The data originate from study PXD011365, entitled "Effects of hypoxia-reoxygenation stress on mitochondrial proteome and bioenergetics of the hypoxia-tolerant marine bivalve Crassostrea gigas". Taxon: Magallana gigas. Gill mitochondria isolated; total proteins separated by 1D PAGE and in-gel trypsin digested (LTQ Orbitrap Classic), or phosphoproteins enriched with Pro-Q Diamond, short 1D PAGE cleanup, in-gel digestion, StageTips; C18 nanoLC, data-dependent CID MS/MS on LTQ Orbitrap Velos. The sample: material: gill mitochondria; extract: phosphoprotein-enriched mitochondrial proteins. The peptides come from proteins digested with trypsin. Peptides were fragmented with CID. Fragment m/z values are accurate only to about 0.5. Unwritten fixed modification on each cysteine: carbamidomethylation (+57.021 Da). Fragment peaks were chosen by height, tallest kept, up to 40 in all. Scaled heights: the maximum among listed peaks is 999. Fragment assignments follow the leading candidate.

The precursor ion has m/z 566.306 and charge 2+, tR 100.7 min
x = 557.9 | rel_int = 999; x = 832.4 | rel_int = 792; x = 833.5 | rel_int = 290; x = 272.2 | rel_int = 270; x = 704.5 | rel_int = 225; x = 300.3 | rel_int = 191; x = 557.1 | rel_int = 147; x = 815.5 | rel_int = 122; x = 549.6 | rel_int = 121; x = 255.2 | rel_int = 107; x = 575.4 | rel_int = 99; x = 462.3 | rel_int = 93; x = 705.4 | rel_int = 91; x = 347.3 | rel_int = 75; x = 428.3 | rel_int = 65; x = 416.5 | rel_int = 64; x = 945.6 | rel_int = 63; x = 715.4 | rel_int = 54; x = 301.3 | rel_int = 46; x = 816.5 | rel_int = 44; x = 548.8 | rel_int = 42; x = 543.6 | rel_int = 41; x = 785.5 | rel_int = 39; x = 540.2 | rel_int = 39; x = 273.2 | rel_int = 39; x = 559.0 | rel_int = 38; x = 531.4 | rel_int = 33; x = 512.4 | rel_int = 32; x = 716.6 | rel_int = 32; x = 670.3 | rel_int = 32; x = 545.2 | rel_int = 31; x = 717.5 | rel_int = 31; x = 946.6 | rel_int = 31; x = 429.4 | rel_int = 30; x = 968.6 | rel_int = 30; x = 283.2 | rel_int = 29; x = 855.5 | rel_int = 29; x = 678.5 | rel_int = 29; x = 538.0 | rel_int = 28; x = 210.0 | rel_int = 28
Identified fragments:
347.3  y3 +SLK
462.3  y4 +D
575.4  y5 +L
704.5  y6 +E
832.4  y7 +Q
945.6  y8 +L
300.3  b2 +WL
428.3  b3 +Q
670.3  b5 +EL
785.5  b6 +D
815.5  y7-NH3
283.2  b2-NH3
540.2  b4-NH3
855.5  b7-NH3
968.6  b8-NH3
272.2  a2
705.4  y6 isotope
816.5  y7-NH3 isotope
833.5  y7 isotope
946.6  y8 isotope
Proposed peptide: WLQELDSLK
P(correct): 0.99
Formula: C52H82N12O16
Intensity explained: 57%
Bonds covered: 6 of 8
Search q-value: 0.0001
Measured neutral mass: 1130.597 Da